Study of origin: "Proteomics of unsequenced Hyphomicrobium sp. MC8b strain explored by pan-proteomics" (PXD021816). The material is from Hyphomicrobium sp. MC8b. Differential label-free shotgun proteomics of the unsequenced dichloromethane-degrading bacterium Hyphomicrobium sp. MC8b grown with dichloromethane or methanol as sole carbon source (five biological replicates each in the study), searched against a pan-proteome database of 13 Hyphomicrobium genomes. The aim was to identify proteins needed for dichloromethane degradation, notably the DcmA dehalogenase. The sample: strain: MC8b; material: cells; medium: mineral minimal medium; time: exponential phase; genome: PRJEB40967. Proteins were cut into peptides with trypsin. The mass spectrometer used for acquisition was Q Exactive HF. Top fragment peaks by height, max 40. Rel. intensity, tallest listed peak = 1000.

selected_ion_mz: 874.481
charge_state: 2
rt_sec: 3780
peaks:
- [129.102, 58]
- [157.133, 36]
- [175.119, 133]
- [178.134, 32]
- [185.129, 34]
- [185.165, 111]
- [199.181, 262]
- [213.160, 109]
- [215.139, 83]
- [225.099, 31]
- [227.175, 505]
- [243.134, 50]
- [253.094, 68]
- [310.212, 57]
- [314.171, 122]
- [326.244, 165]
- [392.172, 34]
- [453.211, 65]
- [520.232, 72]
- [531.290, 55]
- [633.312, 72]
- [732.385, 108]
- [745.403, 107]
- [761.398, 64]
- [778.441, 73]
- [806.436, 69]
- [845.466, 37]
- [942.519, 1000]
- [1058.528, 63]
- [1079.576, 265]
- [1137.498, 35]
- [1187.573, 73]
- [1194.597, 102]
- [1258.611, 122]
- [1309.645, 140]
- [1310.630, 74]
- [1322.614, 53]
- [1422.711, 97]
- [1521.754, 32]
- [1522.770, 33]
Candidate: ILVIDDHPIVLQGC(+57.02)R
Estimated confidence: high, 99%
Could also be: nothing close
Theoretical neutral mass: 1746.9451 Da
Cleavages seen: 12 of 14
Neutral mass: 1746.947 Da
Fragment ions: 175.119 (y_1) | 185.165 (int LV-28) | 199.181 (a_2) | 213.160 (int LV) | 225.099 (int DH-28) | 227.175 (b_2) | 253.094 (int DH) | 310.212 (int PIV) | 326.244 (b_3) | 392.172 (y_3) | 520.232 (y_4) | 633.312 (y_5) | 732.385 (y_6) | 761.398 (y_13^2+) | 778.441 (a_7) | 806.436 (b_7) | 845.466 (y_7) | 942.519 (y_8) | 1079.576 (y_9) | 1194.597 (y_10) | 1309.645 (y_11) | 1422.711 (y_12)